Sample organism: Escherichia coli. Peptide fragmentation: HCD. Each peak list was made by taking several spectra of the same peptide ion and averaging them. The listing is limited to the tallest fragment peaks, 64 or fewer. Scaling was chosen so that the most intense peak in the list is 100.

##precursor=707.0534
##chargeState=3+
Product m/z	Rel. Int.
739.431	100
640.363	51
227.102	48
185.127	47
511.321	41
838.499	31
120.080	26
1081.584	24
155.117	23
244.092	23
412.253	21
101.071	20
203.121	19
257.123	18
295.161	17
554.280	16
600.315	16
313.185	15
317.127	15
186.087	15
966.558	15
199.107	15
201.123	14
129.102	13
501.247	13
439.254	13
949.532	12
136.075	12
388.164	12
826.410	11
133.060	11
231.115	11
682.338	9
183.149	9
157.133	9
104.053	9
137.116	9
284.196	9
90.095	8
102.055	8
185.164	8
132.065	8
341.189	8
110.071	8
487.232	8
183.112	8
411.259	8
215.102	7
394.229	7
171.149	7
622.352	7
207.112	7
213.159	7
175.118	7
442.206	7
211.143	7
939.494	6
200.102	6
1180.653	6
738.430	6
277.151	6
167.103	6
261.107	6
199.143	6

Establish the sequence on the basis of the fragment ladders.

The precursor at m/z 707.0534, charge 3+, has a neutral mass of 2118.138 Da.

The y ions, taken from the C-terminus, build up from water plus a proton (19.018):
y1 185.127: +166.109 = R(+10.01)
y2 313.185: +128.058 = Q
y3 412.253: +99.068 = V
y4 511.321: +99.068 = V
y5 640.363: +129.042 = E
y6 739.431: +99.068 = V
y7 838.499: +99.068 = V
y8 966.558: +128.059 = Q
y9 1081.584: +115.026 = D
y10 1180.653: +99.069 = V
Last y ion to MH+: 938.49 = residues left unassigned

b series, read from the N-terminus, beginning at a proton (1.007):
b2 231.115: +230.108 = possibly E + T, or M + V (order not shown)
b? 487.232: +256.117 = maybe Q + Q
b? 600.315: +113.083 = L/I
b? 826.410: +226.095 = possibly E + P (order not shown)
b? 939.494: +113.084 = L/I

Sequence with mass gaps: <230.108><256.117>L<226.095>LVDQVVEVVQR[+10.0083]. Any L could be I.

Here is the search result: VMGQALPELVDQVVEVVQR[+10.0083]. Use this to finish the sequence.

The gap of 230.108 is VM, calculated 230.109.
The gap of 256.117 is GQA, calculated 256.117.
The gap of 226.095 is PE, calculated 226.095.
Its calculated mass is 2118.138 Da, and the precursor gives 2118.138.

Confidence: near certain
Fragment ions: 739.431 -> y6 | 640.363 -> y5 | 227.102 -> internal PE | 185.127 -> y1 | 511.321 -> y4 | 838.499 -> y7 | 1081.584 -> y9 | 244.092 -> internal DQ | 412.253 -> y3 | 101.071 -> Q immonium | 203.121 -> a2 | 257.123 -> internal GQA | 554.280 -> internal PELVD | 600.315 -> b6 | 313.185 -> y2 | 317.127 -> internal MGQ | 186.087 -> internal GQ | 966.558 -> y8 | 199.107 -> internal PE-CO | 439.254 -> internal PELV | 949.532 -> y8-NH3 | 388.164 -> internal MGQA | 826.410 -> b8 | 231.115 -> b2 | 682.338 -> internal PELVDQ | 183.149 -> internal LP-CO | 104.053 -> M immonium | 102.055 -> E immonium | 185.164 -> internal LV-CO | 487.232 -> b5 | 215.102 -> internal VD | 171.149 -> internal VV-CO | 622.352 -> y5-H2O | 213.159 -> internal LV | 211.143 -> internal LP | 939.494 -> b9 | 200.102 -> internal QA | 1180.653 -> y10 | 199.143 -> internal VV